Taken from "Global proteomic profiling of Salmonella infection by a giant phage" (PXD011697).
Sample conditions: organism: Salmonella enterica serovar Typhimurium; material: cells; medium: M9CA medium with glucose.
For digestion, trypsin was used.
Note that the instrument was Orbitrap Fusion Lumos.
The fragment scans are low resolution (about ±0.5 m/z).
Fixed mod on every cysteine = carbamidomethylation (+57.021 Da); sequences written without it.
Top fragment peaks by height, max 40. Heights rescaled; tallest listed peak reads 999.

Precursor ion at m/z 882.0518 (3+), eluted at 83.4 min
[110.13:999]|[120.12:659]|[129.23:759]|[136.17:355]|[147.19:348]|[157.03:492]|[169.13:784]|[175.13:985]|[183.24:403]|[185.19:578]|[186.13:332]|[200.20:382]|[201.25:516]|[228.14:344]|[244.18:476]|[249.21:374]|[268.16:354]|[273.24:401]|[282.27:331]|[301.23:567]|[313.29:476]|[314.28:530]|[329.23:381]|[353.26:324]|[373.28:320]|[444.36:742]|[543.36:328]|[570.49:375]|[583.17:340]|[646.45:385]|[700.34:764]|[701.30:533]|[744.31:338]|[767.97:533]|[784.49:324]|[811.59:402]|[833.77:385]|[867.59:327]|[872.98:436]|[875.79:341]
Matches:
* GADM(ox)GASFGAGASATLFGSSGSGNFM(ox)TR [0.60]
* anything else [0.40]
Observed mass: 2643.134 Da
Annotated peaks:
mz,ion
120.12,imm. F
129.23,b2
175.13,y1
244.18,b3
570.49,y4